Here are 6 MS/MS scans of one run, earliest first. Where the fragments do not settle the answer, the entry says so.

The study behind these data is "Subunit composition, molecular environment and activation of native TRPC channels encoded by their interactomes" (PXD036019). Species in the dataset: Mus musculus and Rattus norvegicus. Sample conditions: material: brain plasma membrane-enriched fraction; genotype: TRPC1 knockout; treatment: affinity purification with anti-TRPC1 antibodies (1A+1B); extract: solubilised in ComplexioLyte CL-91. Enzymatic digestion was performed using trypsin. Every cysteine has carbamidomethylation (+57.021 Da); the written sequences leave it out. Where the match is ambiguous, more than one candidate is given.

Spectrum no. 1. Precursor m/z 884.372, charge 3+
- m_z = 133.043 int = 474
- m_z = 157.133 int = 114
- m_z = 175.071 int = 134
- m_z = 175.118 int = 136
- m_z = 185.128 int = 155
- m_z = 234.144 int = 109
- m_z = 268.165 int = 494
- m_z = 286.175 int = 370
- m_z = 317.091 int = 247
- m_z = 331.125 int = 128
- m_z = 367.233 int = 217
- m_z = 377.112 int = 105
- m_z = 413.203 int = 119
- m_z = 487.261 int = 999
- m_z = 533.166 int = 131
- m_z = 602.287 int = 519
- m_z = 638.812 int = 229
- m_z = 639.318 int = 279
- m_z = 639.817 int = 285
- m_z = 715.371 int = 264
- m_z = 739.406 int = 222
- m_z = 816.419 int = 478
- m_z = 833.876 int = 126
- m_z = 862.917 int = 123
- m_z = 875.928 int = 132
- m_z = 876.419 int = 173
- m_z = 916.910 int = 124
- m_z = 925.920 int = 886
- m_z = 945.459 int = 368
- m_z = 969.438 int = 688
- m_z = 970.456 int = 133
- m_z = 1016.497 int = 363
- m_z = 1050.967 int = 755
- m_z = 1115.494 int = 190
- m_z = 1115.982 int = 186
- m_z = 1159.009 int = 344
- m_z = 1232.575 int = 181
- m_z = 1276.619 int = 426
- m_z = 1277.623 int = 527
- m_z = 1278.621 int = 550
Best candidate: SSCSEYSPSPSLDSEAETLDGGPTR with a sodium ion in place of a proton (+21.982 Da); the site is not settled
Confidence: 0.90
Neutral mass: 2650.094 Da
Interpreted peaks:
- m_z = 133.043 int = 474 label = immonium C(cam)
- m_z = 157.133 int = 114 label = n/a
- m_z = 175.071 int = 134 label = b2
- m_z = 175.118 int = 136 label = y1
- m_z = 185.128 int = 155 label = n/a
- m_z = 234.144 int = 109 label = n/a
- m_z = 268.165 int = 494 label = n/a
- m_z = 286.175 int = 370 label = n/a
- m_z = 317.091 int = 247 label = b3-H2O
- m_z = 331.125 int = 128 label = n/a
- m_z = 367.233 int = 217 label = n/a
- m_z = 377.112 int = 105 label = CSE internal
- m_z = 413.203 int = 119 label = n/a
- m_z = 487.261 int = 999 label = y5
- m_z = 533.166 int = 131 label = b5-H2O
- m_z = 602.287 int = 519 label = y6
- m_z = 638.812 int = 229 label = n/a
- m_z = 639.318 int = 279 label = n/a
- m_z = 639.817 int = 285 label = n/a
- m_z = 715.371 int = 264 label = y7
- m_z = 739.406 int = 222 label = n/a
- m_z = 816.419 int = 478 label = y8
- m_z = 833.876 int = 126 label = y16++
- m_z = 862.917 int = 123 label = n/a
- m_z = 875.928 int = 132 label = n/a
- m_z = 876.419 int = 173 label = n/a
- m_z = 916.910 int = 124 label = y18-H2O++
- m_z = 925.920 int = 886 label = y18++
- m_z = 945.459 int = 368 label = y9
- m_z = 969.438 int = 688 label = y19++
- m_z = 970.456 int = 133 label = n/a
- m_z = 1016.497 int = 363 label = y10
- m_z = 1050.967 int = 755 label = y20++
- m_z = 1115.494 int = 190 label = y21++
- m_z = 1115.982 int = 186 label = y21++ isotope
- m_z = 1159.009 int = 344 label = y22++
- m_z = 1232.575 int = 181 label = y12
- m_z = 1276.619 int = 426 label = n/a
- m_z = 1277.623 int = 527 label = n/a
- m_z = 1278.621 int = 550 label = n/a

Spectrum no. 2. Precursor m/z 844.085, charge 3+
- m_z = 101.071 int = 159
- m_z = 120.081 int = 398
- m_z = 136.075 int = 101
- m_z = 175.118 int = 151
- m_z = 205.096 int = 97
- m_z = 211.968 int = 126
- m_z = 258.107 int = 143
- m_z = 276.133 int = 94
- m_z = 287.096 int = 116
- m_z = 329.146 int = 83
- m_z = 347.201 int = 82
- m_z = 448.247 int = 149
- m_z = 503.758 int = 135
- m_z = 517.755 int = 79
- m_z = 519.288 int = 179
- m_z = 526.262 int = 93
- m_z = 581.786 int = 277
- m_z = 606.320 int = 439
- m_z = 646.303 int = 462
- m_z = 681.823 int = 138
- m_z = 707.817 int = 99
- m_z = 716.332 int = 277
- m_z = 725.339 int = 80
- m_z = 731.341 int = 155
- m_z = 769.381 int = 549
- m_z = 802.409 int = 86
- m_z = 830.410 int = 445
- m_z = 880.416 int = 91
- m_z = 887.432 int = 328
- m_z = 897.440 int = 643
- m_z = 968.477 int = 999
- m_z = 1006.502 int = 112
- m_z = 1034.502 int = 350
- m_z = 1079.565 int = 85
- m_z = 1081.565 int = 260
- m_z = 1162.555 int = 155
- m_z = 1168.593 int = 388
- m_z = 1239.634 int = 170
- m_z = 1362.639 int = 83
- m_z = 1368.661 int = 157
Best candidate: YGPR[Methyl]GDAVGFQEASLAQYSATTAR
Confidence: 0.70
Other candidates: YGPRGD[Methyl]AVGFQEASLAQYSATTAR 0.10
The fragments leave the site open.
Neutral mass: 2529.233 Da
Interpreted peaks under the best match:
- m_z = 101.071 int = 159 label = immonium Q
- m_z = 120.081 int = 398 label = immonium F
- m_z = 136.075 int = 101 label = immonium Y
- m_z = 175.118 int = 151 label = y1
- m_z = 205.096 int = 97 label = GF internal
- m_z = 211.968 int = 126 label = n/a
- m_z = 258.107 int = 143 label = QE internal
- m_z = 276.133 int = 94 label = FQ internal
- m_z = 287.096 int = 116 label = n/a
- m_z = 329.146 int = 83 label = QEA internal
- m_z = 347.201 int = 82 label = y3
- m_z = 448.247 int = 149 label = y4
- m_z = 503.758 int = 135 label = n/a
- m_z = 517.755 int = 79 label = b10++
- m_z = 519.288 int = 179 label = y5
- m_z = 526.262 int = 93 label = n/a
- m_z = 581.786 int = 277 label = b11++
- m_z = 606.320 int = 439 label = y6
- m_z = 646.303 int = 462 label = b12++
- m_z = 681.823 int = 138 label = b13++
- m_z = 707.817 int = 99 label = n/a
- m_z = 716.332 int = 277 label = b14-H2O++
- m_z = 725.339 int = 80 label = b14++
- m_z = 731.341 int = 155 label = b7
- m_z = 769.381 int = 549 label = y7
- m_z = 802.409 int = 86 label = a8
- m_z = 830.410 int = 445 label = b8
- m_z = 880.416 int = 91 label = y8-NH3
- m_z = 887.432 int = 328 label = b9
- m_z = 897.440 int = 643 label = y8
- m_z = 968.477 int = 999 label = y9
- m_z = 1006.502 int = 112 label = a10
- m_z = 1034.502 int = 350 label = b10
- m_z = 1079.565 int = 85 label = n/a
- m_z = 1081.565 int = 260 label = y10
- m_z = 1162.555 int = 155 label = b11
- m_z = 1168.593 int = 388 label = y11
- m_z = 1239.634 int = 170 label = y12
- m_z = 1362.639 int = 83 label = b13
- m_z = 1368.661 int = 157 label = y13

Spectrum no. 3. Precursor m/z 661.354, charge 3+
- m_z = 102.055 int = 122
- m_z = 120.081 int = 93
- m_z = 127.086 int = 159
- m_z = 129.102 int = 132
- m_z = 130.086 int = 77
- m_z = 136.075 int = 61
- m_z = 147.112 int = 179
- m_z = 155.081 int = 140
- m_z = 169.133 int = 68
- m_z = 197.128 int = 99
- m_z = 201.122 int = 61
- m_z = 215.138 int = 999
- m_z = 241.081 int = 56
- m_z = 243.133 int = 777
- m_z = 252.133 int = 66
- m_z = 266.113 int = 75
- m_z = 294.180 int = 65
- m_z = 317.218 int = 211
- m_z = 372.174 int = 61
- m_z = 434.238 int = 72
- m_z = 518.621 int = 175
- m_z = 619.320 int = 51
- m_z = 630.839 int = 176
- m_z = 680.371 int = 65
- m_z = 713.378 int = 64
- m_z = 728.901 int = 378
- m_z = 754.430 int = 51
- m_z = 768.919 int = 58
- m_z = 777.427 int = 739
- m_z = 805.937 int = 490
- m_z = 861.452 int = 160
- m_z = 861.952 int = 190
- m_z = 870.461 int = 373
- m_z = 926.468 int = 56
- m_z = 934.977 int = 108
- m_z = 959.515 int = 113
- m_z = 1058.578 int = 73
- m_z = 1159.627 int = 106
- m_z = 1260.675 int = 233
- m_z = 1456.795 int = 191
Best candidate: LEEGPPVTTVLT[Formyl]REDGLK
Confidence: 0.80
Neutral mass: 1981.040 Da
Interpreted peaks:
- m_z = 102.055 int = 122 label = immonium E
- m_z = 120.081 int = 93 label = n/a
- m_z = 127.086 int = 159 label = GP-CO internal
- m_z = 129.102 int = 132 label = y1-H2O
- m_z = 130.086 int = 77 label = y1-NH3
- m_z = 136.075 int = 61 label = n/a
- m_z = 147.112 int = 179 label = y1
- m_z = 155.081 int = 140 label = GP internal
- m_z = 169.133 int = 68 label = PV-CO internal
- m_z = 197.128 int = 99 label = PV internal
- m_z = 201.122 int = 61 label = VT internal
- m_z = 215.138 int = 999 label = a2
- m_z = 241.081 int = 56 label = n/a
- m_z = 243.133 int = 777 label = b2
- m_z = 252.133 int = 66 label = GPP internal
- m_z = 266.113 int = 75 label = n/a
- m_z = 294.180 int = 65 label = PPV internal
- m_z = 317.218 int = 211 label = y3
- m_z = 372.174 int = 61 label = b3
- m_z = 434.238 int = 72 label = n/a
- m_z = 518.621 int = 175 label = n/a
- m_z = 619.320 int = 51 label = n/a
- m_z = 630.839 int = 176 label = y11++
- m_z = 680.371 int = 65 label = y12++
- m_z = 713.378 int = 64 label = n/a
- m_z = 728.901 int = 378 label = y13++
- m_z = 754.430 int = 51 label = n/a
- m_z = 768.919 int = 58 label = y14-NH3++
- m_z = 777.427 int = 739 label = y14++
- m_z = 805.937 int = 490 label = y15++
- m_z = 861.452 int = 160 label = y16-H2O++
- m_z = 861.952 int = 190 label = y16-H2O++ isotope
- m_z = 870.461 int = 373 label = y16++
- m_z = 926.468 int = 56 label = y17-NH3++
- m_z = 934.977 int = 108 label = y17++
- m_z = 959.515 int = 113 label = y8
- m_z = 1058.578 int = 73 label = y9
- m_z = 1159.627 int = 106 label = y10
- m_z = 1260.675 int = 233 label = y11
- m_z = 1456.795 int = 191 label = y13

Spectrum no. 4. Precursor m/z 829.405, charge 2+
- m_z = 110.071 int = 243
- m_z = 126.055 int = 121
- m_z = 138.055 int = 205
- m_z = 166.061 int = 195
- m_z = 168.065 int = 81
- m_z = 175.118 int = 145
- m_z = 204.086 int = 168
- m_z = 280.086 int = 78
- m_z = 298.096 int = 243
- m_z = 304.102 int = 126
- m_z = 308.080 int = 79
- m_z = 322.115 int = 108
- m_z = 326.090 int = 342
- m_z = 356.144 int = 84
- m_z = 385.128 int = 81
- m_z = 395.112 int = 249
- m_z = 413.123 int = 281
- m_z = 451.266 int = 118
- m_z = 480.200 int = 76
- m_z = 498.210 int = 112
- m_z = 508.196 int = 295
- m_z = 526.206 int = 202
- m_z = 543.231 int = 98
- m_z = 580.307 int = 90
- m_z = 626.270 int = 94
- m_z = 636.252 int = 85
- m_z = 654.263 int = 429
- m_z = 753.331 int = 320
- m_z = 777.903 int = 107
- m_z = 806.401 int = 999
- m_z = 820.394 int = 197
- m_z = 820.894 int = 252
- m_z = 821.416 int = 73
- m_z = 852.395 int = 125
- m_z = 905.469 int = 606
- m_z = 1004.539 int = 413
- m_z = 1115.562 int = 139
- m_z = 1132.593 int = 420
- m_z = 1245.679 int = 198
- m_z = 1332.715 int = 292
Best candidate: [Formyl]-HCSLQVVPEEIYR
Confidence: 0.90
Mods: formylation on the N-terminus
Calculated mass: 1656.7930 Da
Cleavages seen: 10 of 12
Neutral mass: 1656.795 Da
Interpreted peaks:
- m_z = 110.071 int = 243 label = immonium H
- m_z = 126.055 int = 121 label = n/a
- m_z = 138.055 int = 205 label = n/a
- m_z = 166.061 int = 195 label = b1
- m_z = 168.065 int = 81 label = n/a
- m_z = 175.118 int = 145 label = y1
- m_z = 204.086 int = 168 label = n/a
- m_z = 280.086 int = 78 label = n/a
- m_z = 298.096 int = 243 label = a2
- m_z = 304.102 int = 126 label = n/a
- m_z = 308.080 int = 79 label = b2-H2O
- m_z = 322.115 int = 108 label = n/a
- m_z = 326.090 int = 342 label = b2
- m_z = 356.144 int = 84 label = PEE internal
- m_z = 385.128 int = 81 label = a3
- m_z = 395.112 int = 249 label = b3-H2O
- m_z = 413.123 int = 281 label = b3
- m_z = 451.266 int = 118 label = y3
- m_z = 480.200 int = 76 label = n/a
- m_z = 498.210 int = 112 label = a4
- m_z = 508.196 int = 295 label = b4-H2O
- m_z = 526.206 int = 202 label = b4
- m_z = 543.231 int = 98 label = n/a
- m_z = 580.307 int = 90 label = y4
- m_z = 626.270 int = 94 label = a5
- m_z = 636.252 int = 85 label = b5-H2O
- m_z = 654.263 int = 429 label = b5
- m_z = 753.331 int = 320 label = b6
- m_z = 777.903 int = 107 label = n/a
- m_z = 806.401 int = 999 label = y6
- m_z = 820.394 int = 197 label = p-H2O++
- m_z = 820.894 int = 252 label = p-NH3++
- m_z = 821.416 int = 73 label = n/a
- m_z = 852.395 int = 125 label = b7
- m_z = 905.469 int = 606 label = y7
- m_z = 1004.539 int = 413 label = y8
- m_z = 1115.562 int = 139 label = y9-NH3
- m_z = 1132.593 int = 420 label = y9
- m_z = 1245.679 int = 198 label = y10
- m_z = 1332.715 int = 292 label = y11

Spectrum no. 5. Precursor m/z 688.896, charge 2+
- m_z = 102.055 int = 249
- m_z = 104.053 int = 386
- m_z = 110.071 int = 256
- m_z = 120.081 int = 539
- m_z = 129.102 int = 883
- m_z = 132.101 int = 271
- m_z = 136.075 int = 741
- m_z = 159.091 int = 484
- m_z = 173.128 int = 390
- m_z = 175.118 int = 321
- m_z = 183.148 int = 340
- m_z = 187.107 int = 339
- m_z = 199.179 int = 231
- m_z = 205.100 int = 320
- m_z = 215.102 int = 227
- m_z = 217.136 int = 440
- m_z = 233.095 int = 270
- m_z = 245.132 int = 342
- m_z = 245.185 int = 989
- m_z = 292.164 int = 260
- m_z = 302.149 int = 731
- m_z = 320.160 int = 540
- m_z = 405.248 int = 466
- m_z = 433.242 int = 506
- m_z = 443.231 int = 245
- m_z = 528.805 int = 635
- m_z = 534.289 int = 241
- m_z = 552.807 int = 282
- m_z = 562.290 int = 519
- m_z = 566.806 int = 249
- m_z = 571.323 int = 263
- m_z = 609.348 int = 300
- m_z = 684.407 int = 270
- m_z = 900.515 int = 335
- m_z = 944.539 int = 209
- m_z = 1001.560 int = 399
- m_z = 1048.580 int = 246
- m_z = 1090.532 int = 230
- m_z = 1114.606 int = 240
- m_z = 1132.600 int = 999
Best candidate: K[Formyl]YLEKPITMLL
Confidence: 0.15
Other candidates: KYLEK[Formyl]PITMLL 0.15; [Formyl]-KYLEKPITMLL 0.10
The fragments leave the site open.
Neutral mass: 1375.777 Da
Interpreted peaks under the best match:
- m_z = 102.055 int = 249 label = immonium E
- m_z = 104.053 int = 386 label = immonium M
- m_z = 110.071 int = 256 label = n/a
- m_z = 120.081 int = 539 label = n/a
- m_z = 129.102 int = 883 label = a1
- m_z = 132.101 int = 271 label = y1
- m_z = 136.075 int = 741 label = immonium Y
- m_z = 159.091 int = 484 label = n/a
- m_z = 173.128 int = 390 label = n/a
- m_z = 175.118 int = 321 label = n/a
- m_z = 183.148 int = 340 label = n/a
- m_z = 187.107 int = 339 label = n/a
- m_z = 199.179 int = 231 label = n/a
- m_z = 205.100 int = 320 label = TM-CO internal
- m_z = 215.102 int = 227 label = n/a
- m_z = 217.136 int = 440 label = ML-CO internal
- m_z = 233.095 int = 270 label = TM internal
- m_z = 245.132 int = 342 label = ML internal
- m_z = 245.185 int = 989 label = y2
- m_z = 292.164 int = 260 label = a2
- m_z = 302.149 int = 731 label = b2-H2O
- m_z = 320.160 int = 540 label = b2
- m_z = 405.248 int = 466 label = a3
- m_z = 433.242 int = 506 label = b3
- m_z = 443.231 int = 245 label = PITM internal
- m_z = 528.805 int = 635 label = n/a
- m_z = 534.289 int = 241 label = a4
- m_z = 552.807 int = 282 label = n/a
- m_z = 562.290 int = 519 label = b4
- m_z = 566.806 int = 249 label = b9++
- m_z = 571.323 int = 263 label = n/a
- m_z = 609.348 int = 300 label = n/a
- m_z = 684.407 int = 270 label = n/a
- m_z = 900.515 int = 335 label = b7
- m_z = 944.539 int = 209 label = y8
- m_z = 1001.560 int = 399 label = b8
- m_z = 1048.580 int = 246 label = n/a
- m_z = 1090.532 int = 230 label = n/a
- m_z = 1114.606 int = 240 label = b9-H2O
- m_z = 1132.600 int = 999 label = b9

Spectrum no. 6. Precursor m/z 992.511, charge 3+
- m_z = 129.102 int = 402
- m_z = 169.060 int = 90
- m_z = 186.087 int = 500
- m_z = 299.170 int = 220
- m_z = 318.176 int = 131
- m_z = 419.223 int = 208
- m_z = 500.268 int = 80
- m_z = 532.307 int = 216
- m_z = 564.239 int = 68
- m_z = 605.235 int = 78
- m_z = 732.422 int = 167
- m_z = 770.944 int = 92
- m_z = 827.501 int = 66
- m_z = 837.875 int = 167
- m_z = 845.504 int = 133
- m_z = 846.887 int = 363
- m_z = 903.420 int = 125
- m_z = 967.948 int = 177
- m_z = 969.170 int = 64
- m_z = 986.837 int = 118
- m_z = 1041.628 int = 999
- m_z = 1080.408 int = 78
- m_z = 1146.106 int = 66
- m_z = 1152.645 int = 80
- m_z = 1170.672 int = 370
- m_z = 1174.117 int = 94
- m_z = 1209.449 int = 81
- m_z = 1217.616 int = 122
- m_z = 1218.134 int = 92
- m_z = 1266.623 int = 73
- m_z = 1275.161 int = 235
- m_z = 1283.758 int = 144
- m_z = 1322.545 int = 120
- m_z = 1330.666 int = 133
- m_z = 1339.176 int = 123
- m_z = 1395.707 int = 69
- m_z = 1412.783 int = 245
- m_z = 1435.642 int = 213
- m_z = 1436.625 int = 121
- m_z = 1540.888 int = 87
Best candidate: ANLQDSGEQDELLKEIEPVLSILTGGGK plus a sodium ion in place of a proton (+21.982 Da), site not determined
Confidence: 0.90
Organism: Mus musculus
Neutral mass: 2974.511 Da
Interpreted peaks:
- m_z = 129.102 int = 402 label = y1-H2O
- m_z = 169.060 int = 90 label = b2-NH3
- m_z = 186.087 int = 500 label = b2
- m_z = 299.170 int = 220 label = b3
- m_z = 318.176 int = 131 label = y4
- m_z = 419.223 int = 208 label = y5
- m_z = 500.268 int = 80 label = KEIE internal
- m_z = 532.307 int = 216 label = y6
- m_z = 564.239 int = 68 label = n/a
- m_z = 605.235 int = 78 label = n/a
- m_z = 732.422 int = 167 label = y8
- m_z = 770.944 int = 92 label = y15++
- m_z = 827.501 int = 66 label = y16++
- m_z = 837.875 int = 167 label = b15-H2O++
- m_z = 845.504 int = 133 label = y9
- m_z = 846.887 int = 363 label = b15++
- m_z = 903.420 int = 125 label = b16++
- m_z = 967.948 int = 177 label = b17++
- m_z = 969.170 int = 64 label = n/a
- m_z = 986.837 int = 118 label = p-NH3+++
- m_z = 1041.628 int = 999 label = y11
- m_z = 1080.408 int = 78 label = b10
- m_z = 1146.106 int = 66 label = n/a
- m_z = 1152.645 int = 80 label = y12-H2O
- m_z = 1170.672 int = 370 label = y12
- m_z = 1174.117 int = 94 label = y22++
- m_z = 1209.449 int = 81 label = b11
- m_z = 1217.616 int = 122 label = y23++
- m_z = 1218.134 int = 92 label = y23++ isotope
- m_z = 1266.623 int = 73 label = y24-NH3++
- m_z = 1275.161 int = 235 label = y24++
- m_z = 1283.758 int = 144 label = y13
- m_z = 1322.545 int = 120 label = b12
- m_z = 1330.666 int = 133 label = y25-NH3++
- m_z = 1339.176 int = 123 label = y25++
- m_z = 1395.707 int = 69 label = y26++
- m_z = 1412.783 int = 245 label = y14
- m_z = 1435.642 int = 213 label = b13
- m_z = 1436.625 int = 121 label = b13 isotope
- m_z = 1540.888 int = 87 label = y15